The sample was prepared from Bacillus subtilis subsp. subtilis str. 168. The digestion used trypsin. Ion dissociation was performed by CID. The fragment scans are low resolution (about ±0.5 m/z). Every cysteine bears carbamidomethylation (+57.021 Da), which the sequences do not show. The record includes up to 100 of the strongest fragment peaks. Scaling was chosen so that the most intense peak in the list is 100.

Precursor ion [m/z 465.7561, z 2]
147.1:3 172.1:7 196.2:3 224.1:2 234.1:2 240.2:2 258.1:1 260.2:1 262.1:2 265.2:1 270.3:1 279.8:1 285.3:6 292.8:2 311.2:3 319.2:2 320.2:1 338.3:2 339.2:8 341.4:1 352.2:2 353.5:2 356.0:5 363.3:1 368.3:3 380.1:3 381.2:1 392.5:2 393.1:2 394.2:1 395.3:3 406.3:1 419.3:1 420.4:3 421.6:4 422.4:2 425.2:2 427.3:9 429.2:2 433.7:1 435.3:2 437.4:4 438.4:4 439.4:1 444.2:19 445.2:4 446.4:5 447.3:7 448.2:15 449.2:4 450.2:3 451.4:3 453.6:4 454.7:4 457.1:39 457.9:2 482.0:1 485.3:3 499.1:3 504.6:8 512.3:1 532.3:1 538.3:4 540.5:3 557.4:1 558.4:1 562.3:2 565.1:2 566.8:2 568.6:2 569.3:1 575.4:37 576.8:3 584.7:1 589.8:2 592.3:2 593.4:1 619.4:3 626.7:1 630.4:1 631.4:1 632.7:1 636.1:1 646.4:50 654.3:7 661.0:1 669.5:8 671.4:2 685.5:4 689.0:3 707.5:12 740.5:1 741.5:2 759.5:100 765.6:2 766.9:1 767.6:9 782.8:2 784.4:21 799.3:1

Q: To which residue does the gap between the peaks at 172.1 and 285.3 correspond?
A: The residue mass of leucine or isoleucine (L/I) is 113.1, which matches the gap of 113.2.

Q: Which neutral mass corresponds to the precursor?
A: Applying (m/z − 1.00728) × 2 yields 929.498 Da.

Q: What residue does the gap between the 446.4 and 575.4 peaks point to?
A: The spacing of 129.0 matches glutamate (E), whose residue mass is 129.0.

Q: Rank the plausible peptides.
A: (carb)-QLAEWLK [highly likely]

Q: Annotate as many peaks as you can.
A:
ion	m/z
y1	147.1
y3	446.4
y4	575.4
y5	646.4
y6	759.5
b1	172.1
b2	285.3
b4	485.3
b6	784.4
y6-H2O	741.5
b3-H2O	338.3
b3-NH3	339.2
b5-NH3	654.3
b6-NH3	767.6
parent-H2O 2+	457.1

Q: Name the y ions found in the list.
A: y1, y3, y4, y5 and y6.

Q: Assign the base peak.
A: You are looking at y6 at m/z 759.5, which corresponds to the last 6 residues (LAEWLK), charge 1+.